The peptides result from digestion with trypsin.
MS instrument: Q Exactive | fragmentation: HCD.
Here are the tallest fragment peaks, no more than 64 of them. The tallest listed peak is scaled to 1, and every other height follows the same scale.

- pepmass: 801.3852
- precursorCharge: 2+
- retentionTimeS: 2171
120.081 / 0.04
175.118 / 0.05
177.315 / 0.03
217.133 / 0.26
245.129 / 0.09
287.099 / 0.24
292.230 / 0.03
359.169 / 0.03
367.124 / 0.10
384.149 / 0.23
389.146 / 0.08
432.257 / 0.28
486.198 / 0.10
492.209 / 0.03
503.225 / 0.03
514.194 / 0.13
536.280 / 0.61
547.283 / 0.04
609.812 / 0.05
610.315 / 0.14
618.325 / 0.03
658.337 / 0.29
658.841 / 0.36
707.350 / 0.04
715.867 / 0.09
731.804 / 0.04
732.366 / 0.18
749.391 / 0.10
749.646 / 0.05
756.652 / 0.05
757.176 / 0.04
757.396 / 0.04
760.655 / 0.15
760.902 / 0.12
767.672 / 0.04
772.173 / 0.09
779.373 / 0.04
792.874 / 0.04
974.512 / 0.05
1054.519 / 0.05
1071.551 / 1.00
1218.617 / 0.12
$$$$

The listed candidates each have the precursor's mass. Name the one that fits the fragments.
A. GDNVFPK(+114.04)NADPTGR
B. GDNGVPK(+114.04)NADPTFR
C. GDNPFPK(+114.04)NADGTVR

Chosen: C (GDNPFPK(+114.04)NADGTVR). Series b and y, matched ions: 3 for A, 3 for B and 13 for C.

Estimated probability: 99%
Marked peaks:
120.081  immonium F
175.118  y1
217.133  internal-PF-CO
245.129  internal-PF
287.099  b3
359.169  internal-NPF
367.124  b4-NH3
384.149  b4
432.257  y4
514.194  b5-NH3
536.280  y9++
547.283  y5
609.812  y10++
618.325  y6
658.337  y11++
658.841  y11++ isotope
732.366  y7
792.874  p-NH3++
974.512  y8
1054.519  y9-NH3
1071.551  y9
1218.617  y10